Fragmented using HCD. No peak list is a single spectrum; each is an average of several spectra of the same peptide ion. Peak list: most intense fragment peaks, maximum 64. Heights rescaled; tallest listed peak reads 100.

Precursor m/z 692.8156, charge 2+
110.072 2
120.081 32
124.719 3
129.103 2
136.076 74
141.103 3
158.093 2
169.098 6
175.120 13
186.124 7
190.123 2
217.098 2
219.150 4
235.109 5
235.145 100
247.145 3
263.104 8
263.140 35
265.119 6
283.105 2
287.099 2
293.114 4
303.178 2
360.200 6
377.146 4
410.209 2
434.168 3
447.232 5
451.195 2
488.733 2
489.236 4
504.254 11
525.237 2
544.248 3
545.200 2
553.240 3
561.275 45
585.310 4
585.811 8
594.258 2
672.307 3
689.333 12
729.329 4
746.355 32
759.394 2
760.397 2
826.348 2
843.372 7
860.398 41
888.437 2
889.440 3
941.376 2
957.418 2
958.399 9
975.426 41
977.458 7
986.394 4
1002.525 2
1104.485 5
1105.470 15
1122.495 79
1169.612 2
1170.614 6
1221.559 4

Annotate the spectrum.
175.120 is y1, 303.178 is y2, 360.200 is y3, 447.232 is y4, 504.254 is y5, 561.275 is y6, 689.333 is y7, 746.355 is y8, 860.398 is y9, 975.426 is y10, 1122.495 is y11, 1221.559 is y12, 263.140 is b2, 410.209 is b3, 525.237 is b4, 158.093 is y1-NH3, 544.248 is y6-NH3, 672.307 is y7-NH3, 729.329 is y8-NH3, 843.372 is y9-NH3, 957.418 is y10-H2O, 958.399 is y10-NH3, 1104.485 is y11-H2O, 1105.470 is y11-NH3, 553.240 is y11-NH3++, 235.145 is a2, 219.150 is internal VF-CO, 235.109 is internal FD-CO, 247.145 is internal VF, 263.104 is internal FD, 287.099 is internal DNG, 377.146 is internal FDN, 434.168 is internal FDNG, 120.081 is immonium F, 136.076 is immonium Y

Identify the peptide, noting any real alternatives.
- YVFDNGQGGSGQR - 0.99

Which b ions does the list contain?
b2, b3 and b4.

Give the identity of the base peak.
mz=235.145; ion=a2; description=the first 2 residues (YV), charge 1+, minus CO

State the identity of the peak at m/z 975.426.
The peak at m/z 975.426 is y10: the last 10 residues (DNGQGGSGQR), charge 1+.